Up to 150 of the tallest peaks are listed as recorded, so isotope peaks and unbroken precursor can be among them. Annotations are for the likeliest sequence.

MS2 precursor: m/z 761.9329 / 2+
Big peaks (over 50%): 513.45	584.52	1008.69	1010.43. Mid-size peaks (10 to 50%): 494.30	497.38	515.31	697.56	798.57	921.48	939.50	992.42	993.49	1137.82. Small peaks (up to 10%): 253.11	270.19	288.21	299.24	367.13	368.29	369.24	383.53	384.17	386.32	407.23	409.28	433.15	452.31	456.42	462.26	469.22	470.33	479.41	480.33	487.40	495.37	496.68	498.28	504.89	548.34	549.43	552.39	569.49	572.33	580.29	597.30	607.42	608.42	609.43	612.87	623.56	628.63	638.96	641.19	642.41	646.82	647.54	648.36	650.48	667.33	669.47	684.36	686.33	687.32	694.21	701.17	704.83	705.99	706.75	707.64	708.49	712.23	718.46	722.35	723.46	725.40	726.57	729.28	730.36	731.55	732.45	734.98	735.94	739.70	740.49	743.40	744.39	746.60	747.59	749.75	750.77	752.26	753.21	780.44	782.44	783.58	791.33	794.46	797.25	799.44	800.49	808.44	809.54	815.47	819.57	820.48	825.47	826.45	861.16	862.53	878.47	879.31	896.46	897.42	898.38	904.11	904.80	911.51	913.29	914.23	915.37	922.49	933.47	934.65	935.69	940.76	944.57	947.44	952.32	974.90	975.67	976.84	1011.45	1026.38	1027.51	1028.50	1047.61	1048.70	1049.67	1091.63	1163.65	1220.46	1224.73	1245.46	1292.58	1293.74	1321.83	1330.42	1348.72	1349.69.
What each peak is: 513.45 [y4], 584.52 [y5 +A], 697.56 [y6 +L], 798.57 [y7 +T], 1008.69 [y9 +PI], 1137.82 [y10 +E], 1224.73 [y11 +S], 669.47 [y12^2+ +L], 515.31 [b5], 725.40 [b7 +PI], 826.45 [b8 +T], 939.50 [b9 +L], 1010.43 [b10 +A], 1348.72 [b13 +PLQ], 497.38 [b5-H2O], 809.54 [b8-NH3], 921.48 [b9-H2O], 992.42 [b10-H2O], 726.57 [b7 isotope], 799.44 [y7 isotope], 993.49 [b10-H2O isotope], 1011.45 [b10 isotope], 1349.69 [b13 isotope]
Best candidate: ANLSEPITLAPLQR
P(correct): 0.99
Bond coverage: 9 of 13 | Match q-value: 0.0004 | Residues whose order the peaks leave open: A1-N2, P6-I7, P11-Q13

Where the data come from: The sample under study is from Bacteroides thetaiotaomicron. Recorded for this sample: strain: 3731. Proteins were subjected to digestion with trypsin. Acquisition: CID on LTQ Orbitrap Classic. Fragments were measured at unit resolution, so match them within 0.5 m/z.